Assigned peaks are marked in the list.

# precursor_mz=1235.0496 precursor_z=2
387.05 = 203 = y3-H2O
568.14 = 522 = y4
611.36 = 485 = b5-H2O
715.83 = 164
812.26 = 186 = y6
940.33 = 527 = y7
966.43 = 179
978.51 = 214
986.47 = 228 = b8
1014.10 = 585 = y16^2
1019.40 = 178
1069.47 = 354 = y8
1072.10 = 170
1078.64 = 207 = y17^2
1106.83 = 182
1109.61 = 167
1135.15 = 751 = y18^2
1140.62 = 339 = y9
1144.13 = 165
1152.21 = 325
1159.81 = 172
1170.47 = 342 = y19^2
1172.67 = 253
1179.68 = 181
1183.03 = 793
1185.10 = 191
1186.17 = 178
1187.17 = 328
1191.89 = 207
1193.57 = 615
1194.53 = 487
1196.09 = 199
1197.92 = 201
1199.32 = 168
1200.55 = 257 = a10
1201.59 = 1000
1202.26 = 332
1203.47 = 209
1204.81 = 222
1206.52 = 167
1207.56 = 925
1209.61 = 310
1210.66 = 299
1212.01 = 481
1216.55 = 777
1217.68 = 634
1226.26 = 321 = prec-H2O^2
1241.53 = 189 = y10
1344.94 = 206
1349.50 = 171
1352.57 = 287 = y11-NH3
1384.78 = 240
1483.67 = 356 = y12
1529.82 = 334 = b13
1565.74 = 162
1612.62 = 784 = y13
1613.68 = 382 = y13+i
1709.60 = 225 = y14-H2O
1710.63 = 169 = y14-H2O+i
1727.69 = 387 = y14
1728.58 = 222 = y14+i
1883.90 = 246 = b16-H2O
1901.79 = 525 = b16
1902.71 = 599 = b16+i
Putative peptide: EALEWLDENQTAEKEDYEEK
Confidence: almost certain
Close rivals: none close
Modifications: none | Error: -0.8 ppm | Intensity explained: 46% | Cleavages seen: 13 of 19 | Neutral mass: 2468.085 Da

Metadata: The protease used was trypsin. For these spectra the fragmentation method was CID. Expect fragment mass errors of up to 0.5 m/z.